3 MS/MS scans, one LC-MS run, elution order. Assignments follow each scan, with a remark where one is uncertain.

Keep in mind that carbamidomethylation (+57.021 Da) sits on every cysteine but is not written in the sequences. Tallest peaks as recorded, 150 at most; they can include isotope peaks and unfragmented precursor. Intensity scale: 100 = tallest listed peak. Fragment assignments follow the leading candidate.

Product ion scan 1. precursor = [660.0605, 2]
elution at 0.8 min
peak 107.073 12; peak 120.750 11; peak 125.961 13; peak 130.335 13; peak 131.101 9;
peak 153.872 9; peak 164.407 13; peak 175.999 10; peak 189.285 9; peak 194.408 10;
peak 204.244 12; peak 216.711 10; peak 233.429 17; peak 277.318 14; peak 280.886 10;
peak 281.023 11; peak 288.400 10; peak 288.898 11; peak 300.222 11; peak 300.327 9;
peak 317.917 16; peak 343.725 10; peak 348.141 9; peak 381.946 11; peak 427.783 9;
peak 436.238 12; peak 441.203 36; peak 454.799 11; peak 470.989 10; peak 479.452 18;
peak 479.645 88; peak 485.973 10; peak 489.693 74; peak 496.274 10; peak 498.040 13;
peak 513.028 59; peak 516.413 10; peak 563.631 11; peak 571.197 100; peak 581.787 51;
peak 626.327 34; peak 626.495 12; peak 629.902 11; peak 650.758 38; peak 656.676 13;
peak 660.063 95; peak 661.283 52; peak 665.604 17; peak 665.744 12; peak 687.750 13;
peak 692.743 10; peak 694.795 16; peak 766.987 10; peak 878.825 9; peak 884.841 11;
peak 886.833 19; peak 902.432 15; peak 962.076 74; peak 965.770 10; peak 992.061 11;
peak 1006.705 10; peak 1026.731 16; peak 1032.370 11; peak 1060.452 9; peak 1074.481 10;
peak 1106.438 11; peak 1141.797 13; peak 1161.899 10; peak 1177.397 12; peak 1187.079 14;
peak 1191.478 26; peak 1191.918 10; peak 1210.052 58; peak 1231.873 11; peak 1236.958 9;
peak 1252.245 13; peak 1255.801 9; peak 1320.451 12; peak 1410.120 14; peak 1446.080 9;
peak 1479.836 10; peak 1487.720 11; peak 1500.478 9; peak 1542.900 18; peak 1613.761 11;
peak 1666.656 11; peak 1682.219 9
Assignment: unassigned

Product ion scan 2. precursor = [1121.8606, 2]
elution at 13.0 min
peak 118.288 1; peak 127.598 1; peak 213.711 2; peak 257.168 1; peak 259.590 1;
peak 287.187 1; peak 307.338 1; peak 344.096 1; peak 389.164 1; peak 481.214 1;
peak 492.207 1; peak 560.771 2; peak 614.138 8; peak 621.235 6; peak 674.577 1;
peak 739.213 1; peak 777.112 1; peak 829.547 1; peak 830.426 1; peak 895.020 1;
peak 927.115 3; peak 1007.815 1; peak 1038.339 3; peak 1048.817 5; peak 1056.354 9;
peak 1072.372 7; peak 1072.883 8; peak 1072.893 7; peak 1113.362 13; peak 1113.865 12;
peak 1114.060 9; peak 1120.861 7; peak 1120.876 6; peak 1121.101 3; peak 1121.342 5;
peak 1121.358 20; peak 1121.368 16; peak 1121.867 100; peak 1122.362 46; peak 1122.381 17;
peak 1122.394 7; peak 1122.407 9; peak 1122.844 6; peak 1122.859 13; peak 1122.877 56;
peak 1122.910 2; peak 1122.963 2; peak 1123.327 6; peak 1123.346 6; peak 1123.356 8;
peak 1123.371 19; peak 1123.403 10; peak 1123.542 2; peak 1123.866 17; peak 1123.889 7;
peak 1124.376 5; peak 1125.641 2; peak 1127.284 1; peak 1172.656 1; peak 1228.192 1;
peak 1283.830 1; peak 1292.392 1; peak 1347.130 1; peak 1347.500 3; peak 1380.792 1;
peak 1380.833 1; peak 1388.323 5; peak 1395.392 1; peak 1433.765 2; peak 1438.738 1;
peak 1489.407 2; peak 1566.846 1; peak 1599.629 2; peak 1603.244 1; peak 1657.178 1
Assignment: not identified

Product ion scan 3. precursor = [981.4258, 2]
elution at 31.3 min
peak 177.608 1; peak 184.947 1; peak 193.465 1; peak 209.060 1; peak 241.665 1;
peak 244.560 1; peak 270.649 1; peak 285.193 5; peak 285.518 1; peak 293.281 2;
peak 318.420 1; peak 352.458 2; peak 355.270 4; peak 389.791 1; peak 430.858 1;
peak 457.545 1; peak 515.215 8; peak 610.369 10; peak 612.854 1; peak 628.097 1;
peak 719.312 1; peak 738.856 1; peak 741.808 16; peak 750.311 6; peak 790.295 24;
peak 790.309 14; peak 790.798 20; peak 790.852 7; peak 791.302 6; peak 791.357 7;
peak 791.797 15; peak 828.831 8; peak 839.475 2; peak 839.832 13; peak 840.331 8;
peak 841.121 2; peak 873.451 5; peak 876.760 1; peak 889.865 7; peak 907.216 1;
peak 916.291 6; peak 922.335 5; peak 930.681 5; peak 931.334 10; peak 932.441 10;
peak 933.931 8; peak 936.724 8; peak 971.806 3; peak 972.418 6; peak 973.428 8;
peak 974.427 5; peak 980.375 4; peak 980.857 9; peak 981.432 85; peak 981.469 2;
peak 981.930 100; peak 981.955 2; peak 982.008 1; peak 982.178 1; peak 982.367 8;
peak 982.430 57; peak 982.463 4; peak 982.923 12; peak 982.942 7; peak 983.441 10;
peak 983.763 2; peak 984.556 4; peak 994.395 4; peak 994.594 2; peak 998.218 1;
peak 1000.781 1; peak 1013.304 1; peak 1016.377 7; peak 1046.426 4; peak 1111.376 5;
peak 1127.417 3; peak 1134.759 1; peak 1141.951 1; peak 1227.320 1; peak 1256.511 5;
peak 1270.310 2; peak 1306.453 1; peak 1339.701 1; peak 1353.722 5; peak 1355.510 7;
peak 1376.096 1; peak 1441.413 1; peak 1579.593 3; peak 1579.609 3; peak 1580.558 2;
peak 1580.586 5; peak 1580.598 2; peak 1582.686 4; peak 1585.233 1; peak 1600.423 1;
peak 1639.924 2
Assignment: no reliable match

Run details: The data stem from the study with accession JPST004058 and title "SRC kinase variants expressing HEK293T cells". The biological source of the sample is Homo sapiens. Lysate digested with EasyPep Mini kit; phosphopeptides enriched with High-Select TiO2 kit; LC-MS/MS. Sample conditions: strain: HEK293T; material: cell lysate; extract: TiO2 phosphopeptide enrichment. The proteins underwent trypsin digestion.